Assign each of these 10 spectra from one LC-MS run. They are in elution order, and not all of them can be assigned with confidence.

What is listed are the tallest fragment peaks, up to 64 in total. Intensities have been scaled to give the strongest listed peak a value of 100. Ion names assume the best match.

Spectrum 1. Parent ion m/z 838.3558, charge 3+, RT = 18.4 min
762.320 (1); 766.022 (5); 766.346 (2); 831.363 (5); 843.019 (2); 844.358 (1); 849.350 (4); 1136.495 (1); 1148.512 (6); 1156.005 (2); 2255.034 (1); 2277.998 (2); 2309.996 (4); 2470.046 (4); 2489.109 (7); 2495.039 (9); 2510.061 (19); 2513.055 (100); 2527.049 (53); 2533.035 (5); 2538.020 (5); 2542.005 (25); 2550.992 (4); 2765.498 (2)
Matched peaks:
mz,ion
2513.055,precursor
1148.512,y22 2+
2277.998,y22-H2O
Peptide call: GC[Carbamidomethyl]PDTDGDGIADKDDKC[Carbamidomethyl]PTVAGPK plus an aluminium ion in place of three protons (+23.958 Da), site not determined
Assignment confidence: possible, 40%

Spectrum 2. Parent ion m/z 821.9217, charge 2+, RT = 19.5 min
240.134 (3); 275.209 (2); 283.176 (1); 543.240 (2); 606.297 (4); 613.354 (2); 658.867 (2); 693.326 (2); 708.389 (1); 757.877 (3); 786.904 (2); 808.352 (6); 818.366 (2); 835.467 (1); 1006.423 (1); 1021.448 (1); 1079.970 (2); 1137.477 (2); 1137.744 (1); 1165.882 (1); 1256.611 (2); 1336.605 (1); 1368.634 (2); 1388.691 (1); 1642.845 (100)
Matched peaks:
mz,ion
1642.845,precursor
808.352,b7
606.297,b5
240.134,b2-NH3
275.209,y2
543.240,b9 2+
1368.634,b12
693.326,b6
Peptide call: AK[Carbamidomethyl]ADYSDYNAVIKK
Assignment confidence: unlikely, 35%

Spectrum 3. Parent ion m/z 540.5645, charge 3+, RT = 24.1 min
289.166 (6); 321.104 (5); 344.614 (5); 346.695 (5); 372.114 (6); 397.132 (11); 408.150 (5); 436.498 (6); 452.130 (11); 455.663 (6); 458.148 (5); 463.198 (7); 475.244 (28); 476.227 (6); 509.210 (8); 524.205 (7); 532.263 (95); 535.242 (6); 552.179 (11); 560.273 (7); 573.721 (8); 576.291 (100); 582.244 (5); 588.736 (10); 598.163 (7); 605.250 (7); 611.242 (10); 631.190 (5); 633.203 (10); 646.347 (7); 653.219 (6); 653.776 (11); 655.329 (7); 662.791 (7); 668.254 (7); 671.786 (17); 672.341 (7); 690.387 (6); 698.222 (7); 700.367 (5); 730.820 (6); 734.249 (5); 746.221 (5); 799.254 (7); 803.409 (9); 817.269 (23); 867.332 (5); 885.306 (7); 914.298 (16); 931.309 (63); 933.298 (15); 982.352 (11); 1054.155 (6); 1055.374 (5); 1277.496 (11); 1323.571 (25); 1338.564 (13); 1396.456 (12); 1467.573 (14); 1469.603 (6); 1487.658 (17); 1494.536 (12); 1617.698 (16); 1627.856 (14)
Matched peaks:
mz,ion
576.291,y4
931.309,b9
475.244,y3
817.269,b8
914.298,b9-NH3
803.409,y6
463.198,b4
799.254,b8-H2O
672.341,y5-NH3
289.166,y2
Peptide call: AYNNSGGENITWNR and an aluminium ion in place of three protons (+23.958 Da), position not fixed by the fragments
Assignment confidence: possible, 40%

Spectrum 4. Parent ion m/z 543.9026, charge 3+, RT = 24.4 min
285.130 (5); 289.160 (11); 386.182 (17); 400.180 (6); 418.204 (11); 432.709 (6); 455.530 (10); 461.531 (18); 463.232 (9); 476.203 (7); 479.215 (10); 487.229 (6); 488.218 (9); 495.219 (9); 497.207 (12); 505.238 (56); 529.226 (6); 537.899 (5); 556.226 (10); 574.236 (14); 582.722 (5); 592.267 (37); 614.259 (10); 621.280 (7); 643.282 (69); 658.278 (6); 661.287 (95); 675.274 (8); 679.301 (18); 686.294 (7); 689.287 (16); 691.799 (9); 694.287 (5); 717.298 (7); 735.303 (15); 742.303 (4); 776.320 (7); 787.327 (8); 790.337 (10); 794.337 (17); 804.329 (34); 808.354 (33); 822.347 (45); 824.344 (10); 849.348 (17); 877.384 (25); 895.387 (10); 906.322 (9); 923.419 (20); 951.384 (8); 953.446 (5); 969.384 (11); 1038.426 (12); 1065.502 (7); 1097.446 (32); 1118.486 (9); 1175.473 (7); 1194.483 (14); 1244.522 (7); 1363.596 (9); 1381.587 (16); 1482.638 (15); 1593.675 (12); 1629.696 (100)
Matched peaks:
mz,ion
1629.696,precursor
661.287,y6
643.282,y6-H2O
505.238,y4
822.347,b7
592.267,y5
804.329,b7-H2O
808.354,y7
1097.446,y10
877.384,y8-H2O
386.182,b3
1381.587,y12
735.303,b6
1482.638,y13
1194.483,b11-H2O
1038.426,b9
497.207,y9-NH3 2+
289.160,y2
418.204,y3
895.387,y8
790.337,y7-H2O
614.259,y11-NH3 2+
488.218,y4-NH3
951.384,b8-H2O
1244.522,y11
476.203,b8-H2O 2+
717.298,b6-H2O
487.229,y4-H2O
537.899,precursor-H2O 3+
Peptide call: FTHFSDSFS[Dehydrated]SSENR
Assignment confidence: probable, 85%
Precursor error: +0.3 ppm
Stretches of unproven order: S5-D6, N13-R14

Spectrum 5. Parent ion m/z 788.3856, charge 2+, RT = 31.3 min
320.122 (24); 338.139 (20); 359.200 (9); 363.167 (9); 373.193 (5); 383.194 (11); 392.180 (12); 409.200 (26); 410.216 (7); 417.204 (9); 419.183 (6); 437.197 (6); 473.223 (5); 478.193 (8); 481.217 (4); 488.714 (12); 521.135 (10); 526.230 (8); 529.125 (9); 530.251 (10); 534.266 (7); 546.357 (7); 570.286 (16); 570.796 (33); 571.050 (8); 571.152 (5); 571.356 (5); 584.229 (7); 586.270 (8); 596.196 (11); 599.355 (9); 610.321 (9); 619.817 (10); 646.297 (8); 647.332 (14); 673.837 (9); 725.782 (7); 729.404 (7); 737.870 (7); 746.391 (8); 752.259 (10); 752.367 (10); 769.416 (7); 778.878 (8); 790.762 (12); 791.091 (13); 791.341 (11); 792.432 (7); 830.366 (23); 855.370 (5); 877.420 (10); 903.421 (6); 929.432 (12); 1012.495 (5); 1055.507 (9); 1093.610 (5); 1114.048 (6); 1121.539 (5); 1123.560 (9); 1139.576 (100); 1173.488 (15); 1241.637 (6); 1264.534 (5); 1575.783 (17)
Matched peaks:
mz,ion
1139.576,y11
320.122,b3-H2O
830.366,y8
338.139,b3
570.286,y11 2+
647.332,b6
929.432,y9
619.817,y12 2+
530.251,y5
610.321,PLVAND internal
534.266,b5
437.197,b4
1121.539,y11-H2O
Peptide call: SSYVPLVANDS[Dehydrated]AENK
Assignment confidence: unlikely, 20%
Could also be: SSYVPLVANDSAE[Dehydrated]NK (unlikely, 15%)
Positional isomers that this scan does not fully resolve.

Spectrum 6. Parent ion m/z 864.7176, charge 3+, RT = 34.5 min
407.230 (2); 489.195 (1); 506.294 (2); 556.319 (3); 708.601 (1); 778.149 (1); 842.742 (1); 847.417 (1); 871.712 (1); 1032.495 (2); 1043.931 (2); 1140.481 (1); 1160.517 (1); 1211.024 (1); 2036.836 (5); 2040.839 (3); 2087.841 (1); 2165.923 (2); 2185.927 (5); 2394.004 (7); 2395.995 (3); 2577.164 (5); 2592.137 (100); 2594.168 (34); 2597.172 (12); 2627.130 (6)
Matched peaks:
mz,ion
2592.137,precursor
2394.004,y20
2036.836,y17
2185.927,b19
556.319,b5
506.294,y4
1043.931,b18 2+
407.230,y3
1160.517,y10
1140.481,y19 2+
Peptide call: VVNDKPD[Dehydrated]FEC[Carbamidomethyl]M[Oxidation]VEGHTDDVPYK
Assignment confidence: unlikely, 15%
Could also be: VVNDKPDFE[Dehydrated]C[Carbamidomethyl]M[Oxidation]VEGHTDDVPYK (unlikely, 15%)
Positional isomers that this scan does not fully resolve.

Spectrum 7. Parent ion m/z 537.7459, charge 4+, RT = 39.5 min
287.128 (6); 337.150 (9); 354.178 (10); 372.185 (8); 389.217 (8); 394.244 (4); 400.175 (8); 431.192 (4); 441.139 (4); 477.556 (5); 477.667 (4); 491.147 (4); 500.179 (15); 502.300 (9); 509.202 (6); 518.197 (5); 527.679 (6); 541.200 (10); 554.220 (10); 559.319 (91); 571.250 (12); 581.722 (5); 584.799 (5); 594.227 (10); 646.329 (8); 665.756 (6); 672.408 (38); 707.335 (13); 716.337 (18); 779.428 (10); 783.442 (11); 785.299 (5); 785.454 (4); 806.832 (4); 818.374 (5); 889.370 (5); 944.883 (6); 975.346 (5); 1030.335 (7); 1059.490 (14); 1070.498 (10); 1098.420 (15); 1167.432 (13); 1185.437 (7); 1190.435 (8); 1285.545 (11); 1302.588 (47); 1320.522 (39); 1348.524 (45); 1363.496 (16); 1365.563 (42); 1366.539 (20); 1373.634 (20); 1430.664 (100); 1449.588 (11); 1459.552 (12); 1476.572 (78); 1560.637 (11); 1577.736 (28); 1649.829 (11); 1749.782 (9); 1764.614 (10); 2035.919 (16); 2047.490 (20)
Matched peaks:
mz,ion
1430.664,y13
559.319,y5
1476.572,b14
1348.524,b13
1320.522,a13
672.408,y6
1577.736,y14
1373.634,y12
1098.420,b11
1167.432,b12-H2O
1459.552,b14-NH3
571.250,b6
783.442,y7-NH3
554.220,b6-NH3
502.300,y4
372.185,y3-NH3
389.217,y3
1185.437,b12
Peptide call: LGDNNGFGGEVSYQLGLNQK + a calcium ion in place of two protons (+37.947 Da) (site open)
Assignment confidence: probable, 90%

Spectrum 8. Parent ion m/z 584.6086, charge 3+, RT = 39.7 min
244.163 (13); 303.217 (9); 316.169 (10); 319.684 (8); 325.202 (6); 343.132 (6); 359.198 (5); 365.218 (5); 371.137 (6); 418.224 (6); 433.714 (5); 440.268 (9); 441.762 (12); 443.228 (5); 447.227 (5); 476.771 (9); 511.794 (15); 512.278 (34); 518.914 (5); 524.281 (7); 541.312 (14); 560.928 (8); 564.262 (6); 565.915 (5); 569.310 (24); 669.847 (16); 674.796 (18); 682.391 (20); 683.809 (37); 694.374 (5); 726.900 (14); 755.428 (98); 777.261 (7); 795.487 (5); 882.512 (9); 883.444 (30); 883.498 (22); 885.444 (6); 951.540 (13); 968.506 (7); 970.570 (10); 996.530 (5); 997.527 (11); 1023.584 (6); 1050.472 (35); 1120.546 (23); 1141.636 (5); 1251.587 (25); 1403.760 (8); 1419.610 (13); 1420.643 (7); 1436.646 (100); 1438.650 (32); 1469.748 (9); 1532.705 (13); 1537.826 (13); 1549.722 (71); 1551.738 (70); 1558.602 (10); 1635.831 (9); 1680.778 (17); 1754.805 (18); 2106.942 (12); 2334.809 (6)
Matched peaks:
mz,ion
1436.646,y12
1549.722,y13
1251.587,y10
569.310,y4
682.391,y5
674.796,y11-NH3 2+
1680.778,y14
1419.610,y12-NH3
1532.705,y13-NH3
441.762,y7 2+
316.169,b3
882.512,y7
440.268,y3
303.217,y2
560.928,y14 3+
795.487,y6
Peptide call: AMLANM[Oxidation]AC[Trioxidation]SLIEHKR
Assignment confidence: likely, 80%

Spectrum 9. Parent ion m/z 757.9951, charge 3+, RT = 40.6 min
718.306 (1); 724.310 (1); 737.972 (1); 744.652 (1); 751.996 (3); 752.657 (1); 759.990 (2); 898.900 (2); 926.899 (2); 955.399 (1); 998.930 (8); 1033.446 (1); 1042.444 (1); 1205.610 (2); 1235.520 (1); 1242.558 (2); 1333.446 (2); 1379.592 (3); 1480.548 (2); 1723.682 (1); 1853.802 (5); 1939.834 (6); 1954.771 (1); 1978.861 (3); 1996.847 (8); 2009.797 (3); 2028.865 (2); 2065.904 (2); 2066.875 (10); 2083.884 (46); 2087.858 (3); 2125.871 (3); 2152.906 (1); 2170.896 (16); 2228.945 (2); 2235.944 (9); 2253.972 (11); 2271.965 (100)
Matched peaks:
mz,ion
2271.965,precursor
2083.884,y19
2170.896,y20
2066.875,y19-NH3
998.930,y18 2+
1996.847,y18
1939.834,y17
2125.871,b20
1978.861,y18-H2O
751.996,precursor-H2O 3+
1480.548,b14
926.899,y16 2+
2152.906,y20-H2O
1042.444,y19 2+
1033.446,y19-H2O 2+
724.310,y20 3+
Peptide call: TSSGSGSGFFDQHFSQPFSVK + a calcium ion in place of two protons (+37.947 Da) (site open)
Assignment confidence: possible, 40%

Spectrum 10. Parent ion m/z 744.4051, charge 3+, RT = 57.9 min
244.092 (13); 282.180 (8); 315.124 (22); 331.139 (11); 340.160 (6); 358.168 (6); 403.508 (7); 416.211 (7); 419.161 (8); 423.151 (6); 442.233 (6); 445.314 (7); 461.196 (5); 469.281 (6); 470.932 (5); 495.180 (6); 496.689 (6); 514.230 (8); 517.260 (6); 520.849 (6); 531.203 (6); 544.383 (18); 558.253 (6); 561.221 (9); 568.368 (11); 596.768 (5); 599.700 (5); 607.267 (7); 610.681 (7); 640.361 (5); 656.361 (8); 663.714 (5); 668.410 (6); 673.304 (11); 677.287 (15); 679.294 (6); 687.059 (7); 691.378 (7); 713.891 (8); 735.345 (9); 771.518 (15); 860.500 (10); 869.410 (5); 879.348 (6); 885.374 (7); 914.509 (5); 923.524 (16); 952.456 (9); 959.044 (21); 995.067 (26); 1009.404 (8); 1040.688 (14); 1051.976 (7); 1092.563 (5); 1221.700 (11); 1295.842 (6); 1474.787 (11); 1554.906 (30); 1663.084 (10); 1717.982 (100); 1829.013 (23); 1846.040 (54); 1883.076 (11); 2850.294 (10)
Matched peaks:
mz,ion
1717.982,y16
1846.040,y17
1554.906,y15
1829.013,y17-NH3
315.124,b4
959.044,y18 2+
544.383,y4
923.524,y17 2+
771.518,y6
677.287,b7
1040.688,y9
244.092,b3
514.230,b6
445.314,y3
687.059,y20 3+
1295.842,y12
423.151,YGSD internal
520.849,y9 2+
914.509,y17-H2O 2+
Peptide call: DGAAAQYGSDAIAGVINIVLK[Carbamidomethyl]K
Assignment confidence: unlikely, 35%

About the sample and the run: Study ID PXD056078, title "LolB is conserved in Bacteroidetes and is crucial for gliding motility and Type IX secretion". Organism of origin: Flavobacterium johnsoniae. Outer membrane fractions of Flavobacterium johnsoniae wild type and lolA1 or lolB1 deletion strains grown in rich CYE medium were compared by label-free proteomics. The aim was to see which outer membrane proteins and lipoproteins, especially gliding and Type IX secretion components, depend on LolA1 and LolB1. Digestion: trypsin. The instrument was timsTOF Pro.